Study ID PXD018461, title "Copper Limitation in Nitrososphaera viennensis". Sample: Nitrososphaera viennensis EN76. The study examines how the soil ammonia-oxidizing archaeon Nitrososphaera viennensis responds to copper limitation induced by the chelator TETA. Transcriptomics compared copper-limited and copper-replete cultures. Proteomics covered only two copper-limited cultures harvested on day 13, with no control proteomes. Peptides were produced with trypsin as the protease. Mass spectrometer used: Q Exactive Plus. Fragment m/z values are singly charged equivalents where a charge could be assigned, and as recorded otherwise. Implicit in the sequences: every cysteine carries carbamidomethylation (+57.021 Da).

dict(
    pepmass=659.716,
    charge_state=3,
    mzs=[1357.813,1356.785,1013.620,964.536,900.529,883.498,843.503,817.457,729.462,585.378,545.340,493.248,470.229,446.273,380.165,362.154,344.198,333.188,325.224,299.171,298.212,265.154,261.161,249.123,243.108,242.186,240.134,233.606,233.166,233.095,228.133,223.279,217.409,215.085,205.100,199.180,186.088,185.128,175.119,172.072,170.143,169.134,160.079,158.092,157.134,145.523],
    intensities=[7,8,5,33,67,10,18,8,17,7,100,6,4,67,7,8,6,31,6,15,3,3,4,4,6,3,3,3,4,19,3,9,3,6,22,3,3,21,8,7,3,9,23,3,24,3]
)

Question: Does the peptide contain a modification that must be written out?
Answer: No modifications to list.

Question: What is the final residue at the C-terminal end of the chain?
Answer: Arginine, symbol R.

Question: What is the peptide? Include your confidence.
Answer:
  MTFLKPVFIGNALVLSAR (prob. 99%)

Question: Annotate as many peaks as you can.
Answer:
157.134  int(AL-CO)
158.092  y(1)-NH3
172.072  int(GN)
175.119  y(1)
185.128  int(AL)
186.088  int(NA)
205.100  a(2)
215.085  b(2)-H2O
233.095  b(2)
233.166  int(FL-CO)
242.186  int(LK)
243.108  int(GNA)
249.123  int(TF)
261.161  int(FL)
299.171  int(NAL)
325.224  int(KPV)
333.188  y(3)
344.198  int(PVF)
362.154  b(3)-H2O
380.165  b(3)
446.273  y(4)
493.248  b(4)
545.340  y(5)
729.462  y(7)
817.457  b(7)
843.503  y(8)
883.498  y(9)-NH3
900.529  y(9)
964.536  b(8)
1013.620  y(10)
1356.785  y(13)

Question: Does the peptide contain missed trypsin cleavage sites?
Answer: No site was missed.